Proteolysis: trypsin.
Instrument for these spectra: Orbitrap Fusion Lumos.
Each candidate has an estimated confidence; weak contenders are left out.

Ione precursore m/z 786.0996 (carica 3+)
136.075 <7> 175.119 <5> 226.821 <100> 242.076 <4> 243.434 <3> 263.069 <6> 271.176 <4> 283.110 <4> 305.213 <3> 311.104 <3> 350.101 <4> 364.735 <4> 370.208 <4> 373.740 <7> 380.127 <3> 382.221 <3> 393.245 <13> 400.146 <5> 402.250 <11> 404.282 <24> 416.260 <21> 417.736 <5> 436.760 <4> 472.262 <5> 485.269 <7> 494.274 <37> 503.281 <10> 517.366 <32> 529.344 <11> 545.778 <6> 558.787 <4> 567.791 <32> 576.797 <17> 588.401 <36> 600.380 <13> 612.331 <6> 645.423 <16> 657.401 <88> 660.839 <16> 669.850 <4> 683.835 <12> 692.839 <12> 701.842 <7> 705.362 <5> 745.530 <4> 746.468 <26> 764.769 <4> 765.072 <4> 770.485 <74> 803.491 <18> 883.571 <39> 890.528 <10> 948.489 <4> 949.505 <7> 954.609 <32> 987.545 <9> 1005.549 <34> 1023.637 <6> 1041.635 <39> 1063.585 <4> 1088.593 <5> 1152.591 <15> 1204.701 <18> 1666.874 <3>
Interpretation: [+304.2071]-VIAGTGSDM[+15.9949]YSAIIGAIGALR
Estimated probability: 0.99
PTMs: a TMTpro tag on the N-terminus and oxidation on M9; Formula: C97[13C]7H175N25[15N]2O32S; Backbone bonds with an ion: 18 of 20; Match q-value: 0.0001; Observed mass: 2355.277 Da
Annotated peaks: 175.119 -> y1; 416.260 -> y4; 529.344 -> y5; 600.380 -> y6; 657.401 -> y7; 770.485 -> y8; 883.571 -> y9; 954.609 -> y10; 1041.635 -> y11; 1204.701 -> y12; 404.282 -> b1; 517.366 -> b2; 588.401 -> b3; 645.423 -> b4; 746.468 -> b5; 803.491 -> b6; 890.528 -> b7; 1005.549 -> b8; 1152.591 -> b9; 271.176 -> y2-NH3; 987.545 -> b8-H2O; 1088.593 -> b9-CH4SO; 764.769 -> parent-CH4SO(3+); 263.069 -> internal DM[+15.9949]; 283.110 -> internal M[+15.9949]Y-CO; 311.104 -> internal M[+15.9949]Y; 350.101 -> internal SDM[+15.9949]; 136.075 -> immonium Y; 305.213 -> whole tag